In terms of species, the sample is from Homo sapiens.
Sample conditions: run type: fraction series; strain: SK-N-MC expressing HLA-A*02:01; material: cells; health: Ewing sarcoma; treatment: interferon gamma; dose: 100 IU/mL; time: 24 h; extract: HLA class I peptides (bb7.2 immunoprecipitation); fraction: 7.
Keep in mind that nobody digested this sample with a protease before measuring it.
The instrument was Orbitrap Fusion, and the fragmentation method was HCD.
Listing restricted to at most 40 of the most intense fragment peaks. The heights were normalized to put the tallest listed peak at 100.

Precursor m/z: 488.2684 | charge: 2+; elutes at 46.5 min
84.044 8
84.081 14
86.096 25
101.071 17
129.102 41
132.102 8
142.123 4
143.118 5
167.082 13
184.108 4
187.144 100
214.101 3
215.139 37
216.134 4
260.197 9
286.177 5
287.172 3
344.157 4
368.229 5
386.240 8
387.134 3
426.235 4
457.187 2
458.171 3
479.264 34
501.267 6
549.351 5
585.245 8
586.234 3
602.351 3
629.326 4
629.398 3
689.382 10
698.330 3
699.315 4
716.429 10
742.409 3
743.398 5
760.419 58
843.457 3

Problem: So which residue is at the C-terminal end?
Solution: Residue: leucine or isoleucine (L/I).

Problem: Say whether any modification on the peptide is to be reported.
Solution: No, nothing to report.

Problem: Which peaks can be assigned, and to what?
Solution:
* 132.102 = y1 +I
* 260.197 = y2 +K
* 629.398 = y6
* 716.429 = y7 +S
* 387.134 = b4-NH3
* 457.187 = b5-H2O
* 458.171 = b5-NH3
* 585.245 = b6-H2O
* 586.234 = b6-NH3
* 698.330 = b7-H2O
* 699.315 = b7-NH3
* 101.071 = a1
* 479.264 = precursor-H2O^2
* 344.157 = internal SGAQ
* 84.044 = Q-NH3 immonium
* 84.081 = K-NH3 immonium
* 86.096 = L/I immonium

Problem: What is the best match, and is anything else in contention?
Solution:
1. QMSGAQIKI: 0.99
Likely co-fragmented peptide: TLASKVDQL [z=2] - b2 215.139, b3 286.177, y5 602.351, y6 689.382, y7 760.419, b8 843.457